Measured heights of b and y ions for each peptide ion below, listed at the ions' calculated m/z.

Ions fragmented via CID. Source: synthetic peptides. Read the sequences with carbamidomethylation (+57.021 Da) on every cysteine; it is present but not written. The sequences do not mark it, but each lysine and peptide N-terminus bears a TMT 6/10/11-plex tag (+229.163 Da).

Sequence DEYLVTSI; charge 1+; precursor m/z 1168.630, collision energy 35
    345.197:4 "b1"
    474.240:13 "b2"
    637.303:31 "b3"
    750.387:72 "b4"
    849.456:100 "b5"
    950.503:44 "b6"
    1037.535:21 "b7"

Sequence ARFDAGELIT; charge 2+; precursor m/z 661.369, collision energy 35
    233.150:1 "y2"
    395.724:1 "b5^2+"
    424.235:2 "b6^2+"
    475.276:2 "y4"
    488.756:46 "b7^2+"
    545.298:94 "b8^2+"
    601.840:100 "b9^2+"
    603.335:2 "y6"
    719.404:8 "b4"
    976.505:9 "b7"
    1089.589:22 "b8"
    1202.673:1 "b9"

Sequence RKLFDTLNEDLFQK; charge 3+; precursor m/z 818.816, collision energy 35
    372.268:2 "b2^2+"
    376.276:12 "y1"
    386.271:2 "b1"
    428.810:3 "b3^2+"
    502.344:7 "b4^2+"
    504.334:12 "y2"
    559.858:73 "b5^2+"
    610.382:5 "b6^2+"
    651.403:20 "y3"
    666.924:7 "b7^2+"
    723.945:12 "b8^2+"
    743.529:1 "b2"
    764.487:45 "y4"
    788.467:13 "b9^2+"
    799.917:3 "y11^2+"
    845.980:100 "b10^2+"
    856.613:1 "b3"
    879.514:13 "y5"
    902.522:21 "b11^2+"
    976.056:9 "b12^2+"
    1003.682:2 "b4"
    1008.556:6 "y6"
    1035.088:4 "y13^2+"
    1040.086:9 "b13^2+"
    1118.709:9 "b5"
    1122.599:6 "y7"
    1235.683:2 "y8"
    1332.840:1 "b7"
    1336.731:27 "y9"
    1451.758:1 "y10"
    1690.953:2 "b10"

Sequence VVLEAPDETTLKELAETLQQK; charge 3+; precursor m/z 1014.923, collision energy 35
    329.239:15 "b1"
    376.276:12 "y1"
    428.307:29 "b2"
    504.334:12 "y2"
    541.391:24 "b3"
    632.393:18 "y3"
    670.434:65 "b4"
    741.471:54 "b5"
    745.477:15 "y4"
    823.498:20 "y10^2+"
    838.524:2 "b6"
    846.525:33 "y5"
    878.019:30 "b12^2+"
    880.040:9 "y11^2+"
    930.564:11 "y12^2+"
    942.540:43 "b13^2+"
    953.551:24 "b7"
    975.567:25 "y6"
    981.088:15 "y13^2+"
    999.082:20 "b14^2+"
    1034.601:20 "b15^2+"
    1045.609:52 "y14^2+"
    1046.604:30 "y7"
    1082.593:7 "b8"
    1099.122:45 "b16^2+"
    1103.123:3 "y15^2+"
    1149.646:22 "b17^2+"
    1151.649:58 "y16^2+"
    1159.688:21 "y8"
    1183.641:3 "b9"
    1187.167:74 "y17^2+"
    1206.188:8 "b18^2+"
    1251.689:42 "y18^2+"
    1270.217:15 "b19^2+"
    1284.688:3 "b10"
    1288.731:17 "y9"
    1308.231:64 "y19^2+"
    1334.246:17 "b20^2+"
    1357.765:100 "y20^2+"
    1397.773:4 "b11"
    1645.989:6 "y10"
    1755.030:1 "b12"
    1759.073:3 "y11"
    1860.121:2 "y12"

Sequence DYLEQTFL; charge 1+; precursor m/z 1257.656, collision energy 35
    508.260:26 "b2"
    621.345:43 "b3"
    750.387:82 "b4"
    878.446:100 "b5"
    913.467:1 "y7"
    979.493:89 "b6"
    1126.562:72 "b7"

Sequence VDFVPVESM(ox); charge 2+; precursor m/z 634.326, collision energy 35
    253.085:12 "y2"
    382.128:8 "y3"
    578.249:88 "y5"
    591.334:2 "b3"
    677.317:2 "y6"
    690.402:100 "b4"
    886.524:30 "b6"
    1015.566:34 "b7"
    1102.598:12 "b8"

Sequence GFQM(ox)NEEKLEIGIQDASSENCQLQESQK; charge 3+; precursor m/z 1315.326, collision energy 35
    591.366:10 "y3"
    719.874:3 "b8^2+"
    720.409:13 "y4"
    776.416:3 "b9^2+"
    823.397:3 "b5"
    840.937:29 "b10^2+"
    848.468:13 "y5"
    897.479:26 "b11^2+"
    925.990:13 "b12^2+"
    961.552:13 "y6"
    982.532:26 "b13^2+"
    1046.561:16 "b14^2+"
    1076.013:6 "y17^2+"
    1081.482:3 "b7"
    1089.610:10 "y7"
    1104.075:100 "b15^2+"
    1132.555:6 "y18^2+"
    1139.593:10 "b16^2+"
    1183.109:16 "b17^2+"
    1226.625:10 "b18^2+"
    1249.641:16 "y8"
    1253.618:3 "y20^2+"
    1291.146:19 "b19^2+"
    1348.168:6 "b20^2+"
    1363.684:19 "y9"
    1428.183:6 "b21^2+"
    1432.247:23 "y21^2+"
    1438.740:3 "b8"
    1492.213:10 "b22^2+"
    1492.726:16 "y10"
    1496.769:6 "y22^2+"
    1548.755:13 "b23^2+"
    1551.824:10 "b9"
    1561.290:10 "y23^2+"
    1579.758:13 "y11"
    1612.784:16 "b24^2+"
    1618.311:10 "y24^2+"
    1666.790:19 "y12"
    1677.305:13 "b25^2+"
    1680.867:10 "b10"
    1720.821:10 "b26^2+"
    1737.828:68 "y13"
    1755.858:3 "y26^2+"
    1784.850:19 "b27^2+"
    1793.951:13 "b11"
    1852.854:16 "y14"
    1964.056:6 "b13"
    1980.913:6 "y15"

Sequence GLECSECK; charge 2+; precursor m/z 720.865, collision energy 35
    287.192:26 "b1"
    376.276:25 "y1"
    400.276:26 "b2"
    456.709:13 "y5^2+"
    521.231:6 "y6^2+"
    529.318:75 "b3"
    536.306:95 "y2"
    577.773:4 "y7^2+"
    665.349:29 "y3"
    689.349:81 "b4"
    752.381:45 "y4"
    776.381:30 "b5"
    905.424:59 "b6"
    912.412:100 "y5"
    1041.454:45 "y6"
    1065.454:36 "b7"
    1154.538:18 "y7"

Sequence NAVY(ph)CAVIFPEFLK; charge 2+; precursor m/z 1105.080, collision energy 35
    344.213:4 "b1"
    376.276:21 "y1"
    415.250:9 "b2"
    489.360:17 "y2"
    514.319:9 "b3"
    611.376:1 "y8^2+"
    636.428:15 "y3"
    646.894:2 "y9^2+"
    726.910:3 "y10^2+"
    757.348:6 "b4"
    765.471:6 "y4"
    848.425:2 "y11^2+"
    862.524:69 "y5"
    917.379:7 "b5"
    933.477:7 "y13^2+"
    988.416:27 "b6"
    1009.592:73 "y6"
    1087.484:100 "b7"
    1122.676:23 "y7"
    1200.569:48 "b8"
    1221.745:14 "y8"
    1292.782:8 "y9"
    1347.637:35 "b9"
    1444.690:2 "b10"
    1452.812:7 "y10"
    1573.732:4 "b11"
    1695.842:4 "y11"
    1720.801:3 "b12"
    1794.910:4 "y12"
    1833.885:5 "b13"
    1865.947:2 "y13"

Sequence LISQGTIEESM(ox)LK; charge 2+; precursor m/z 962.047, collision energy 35
    343.254:70 "b1"
    376.276:56 "y1"
    456.338:100 "b2"
    489.360:31 "y2"
    543.370:48 "b3"
    626.836:2 "y9^2+"
    636.395:11 "y3"
    671.429:69 "b4"
    723.427:50 "y4"
    728.450:33 "b5"
    790.924:2 "y12^2+"
    829.498:70 "b6"
    942.582:70 "b7"
    981.512:46 "y6"
    1071.625:87 "b8"
    1094.596:28 "y7"
    1195.644:20 "y8"
    1200.667:89 "b9"
    1252.666:65 "y9"
    1287.699:26 "b10"
    1380.724:19 "y10"
    1434.735:20 "b11"
    1467.756:89 "y11"
    1547.819:37 "b12"
    1580.840:48 "y12"

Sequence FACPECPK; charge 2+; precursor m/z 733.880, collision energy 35
    376.276:18 "y1"
    377.239:27 "b1"
    448.276:29 "b2"
    473.328:58 "y2"
    545.765:1 "y7^2+"
    608.306:46 "b3"
    633.359:24 "y3"
    705.359:2 "b4"
    762.402:4 "y4"
    834.402:40 "b5"
    859.455:100 "y5"
    994.432:29 "b6"
    1019.485:15 "y6"
    1090.522:36 "y7"
    1091.485:11 "b7"